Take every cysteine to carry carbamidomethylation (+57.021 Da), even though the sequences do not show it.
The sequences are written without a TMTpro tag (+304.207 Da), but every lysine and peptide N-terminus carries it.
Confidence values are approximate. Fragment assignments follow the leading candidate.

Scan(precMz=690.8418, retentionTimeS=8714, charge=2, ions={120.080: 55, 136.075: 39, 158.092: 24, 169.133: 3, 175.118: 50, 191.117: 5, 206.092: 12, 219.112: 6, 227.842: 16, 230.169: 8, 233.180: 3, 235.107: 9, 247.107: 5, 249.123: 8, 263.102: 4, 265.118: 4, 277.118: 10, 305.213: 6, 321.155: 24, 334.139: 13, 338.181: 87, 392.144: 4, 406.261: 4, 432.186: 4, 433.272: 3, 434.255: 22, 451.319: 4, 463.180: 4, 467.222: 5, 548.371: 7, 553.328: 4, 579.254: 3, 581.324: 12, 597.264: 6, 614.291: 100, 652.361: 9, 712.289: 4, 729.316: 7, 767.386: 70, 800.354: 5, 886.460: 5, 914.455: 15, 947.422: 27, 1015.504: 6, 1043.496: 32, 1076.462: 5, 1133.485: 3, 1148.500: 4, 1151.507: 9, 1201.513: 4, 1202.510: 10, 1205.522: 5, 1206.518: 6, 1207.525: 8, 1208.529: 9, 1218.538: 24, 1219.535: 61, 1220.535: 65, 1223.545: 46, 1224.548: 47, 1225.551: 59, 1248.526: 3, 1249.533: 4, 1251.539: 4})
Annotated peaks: F immonium 120.08, Y immonium 136.08, y1-NH3 158.09, y1 175.12, internal FA-CO 191.12, internal FA 219.11, internal DF-CO 235.11, internal FE-CO 249.12, internal DF 263.10, internal FE 277.12, intact tag 305.21, y2-NH3 321.16, internal FAD 334.14, y2 338.18, internal DFE 392.14, a1 406.26, b1 434.26, internal ADFE 463.18, y3 467.22, a2 553.33, b2 581.32, y4-NH3 597.26, y4 614.29, b3 652.36, y5-NH3 712.29, y5 729.32, b4 767.39, y6 800.35, a5 886.46, b5 914.46, y7 947.42, a6 1015.50, b6 1043.50
Interpretation: EFADFEYR
Chance of being right: 0.99
Modifications: only the fixed ones
Chemical formula: C58[13C]7H90N12[15N]2O19
Monoisotopic mass: 1379.6682 Da
Intensity explained: 60%
Bond coverage: 7 of 7
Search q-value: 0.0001
Source protein: Protein LSM14 homolog A (LSM14A, Q8ND56)
Neutral mass: 1379.669 Da

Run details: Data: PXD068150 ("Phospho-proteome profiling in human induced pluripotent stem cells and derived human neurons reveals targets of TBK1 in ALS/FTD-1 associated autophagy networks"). The biological source of the sample is Homo sapiens. The sample: method: TMTpro 18-plex, Orbitrap HCD MS2. For digestion, trypsin was used. Fragmented by HCD.